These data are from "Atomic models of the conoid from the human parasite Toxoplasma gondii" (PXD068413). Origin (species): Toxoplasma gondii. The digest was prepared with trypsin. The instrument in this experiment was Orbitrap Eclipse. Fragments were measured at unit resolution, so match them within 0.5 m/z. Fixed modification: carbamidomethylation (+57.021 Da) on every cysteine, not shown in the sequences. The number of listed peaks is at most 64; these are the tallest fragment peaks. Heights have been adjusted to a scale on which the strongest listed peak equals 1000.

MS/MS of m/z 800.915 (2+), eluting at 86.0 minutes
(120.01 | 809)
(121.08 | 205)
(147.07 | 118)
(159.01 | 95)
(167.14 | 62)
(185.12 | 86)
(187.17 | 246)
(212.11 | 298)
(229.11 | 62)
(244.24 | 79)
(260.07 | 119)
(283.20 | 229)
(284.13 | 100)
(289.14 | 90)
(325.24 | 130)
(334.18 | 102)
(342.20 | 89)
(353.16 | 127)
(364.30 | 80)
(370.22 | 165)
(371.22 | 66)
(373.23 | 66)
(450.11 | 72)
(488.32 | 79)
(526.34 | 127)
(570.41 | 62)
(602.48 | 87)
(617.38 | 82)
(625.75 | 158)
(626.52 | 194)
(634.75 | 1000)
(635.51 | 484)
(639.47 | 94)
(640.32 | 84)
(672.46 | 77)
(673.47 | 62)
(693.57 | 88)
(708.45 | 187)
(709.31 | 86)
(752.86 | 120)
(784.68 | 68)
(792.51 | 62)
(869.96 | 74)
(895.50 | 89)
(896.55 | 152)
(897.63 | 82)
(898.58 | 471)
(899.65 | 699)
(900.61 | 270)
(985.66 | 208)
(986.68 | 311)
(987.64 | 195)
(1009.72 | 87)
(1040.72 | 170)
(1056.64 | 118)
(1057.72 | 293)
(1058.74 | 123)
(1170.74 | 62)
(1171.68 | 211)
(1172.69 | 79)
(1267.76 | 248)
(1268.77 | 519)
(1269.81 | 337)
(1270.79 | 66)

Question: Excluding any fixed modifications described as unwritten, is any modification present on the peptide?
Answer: None.

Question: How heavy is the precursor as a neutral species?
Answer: 1599.815 Da [(m/z − 1.00728) × 2].

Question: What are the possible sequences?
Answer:
1. DAFPNASPEALDLLK, probability 0.99

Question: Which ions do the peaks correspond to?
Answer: imm F = 120.01; y1 = 147.07; a2 = 159.01; b2 = 187.17; y2 = 260.07; b3 = 334.18; y3 = 373.23; y8²⁺ = 450.11; y4 = 488.32; y12²⁺ = 634.75; y6 = 672.46; y7-NH3 = 784.68; y8 = 898.58; y9 = 985.66; y10 = 1056.64; y11 = 1170.74; y12 = 1267.76

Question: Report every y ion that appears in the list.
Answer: y1, y2, y3, y4, y6, y8, y9, y10, y11 and y12.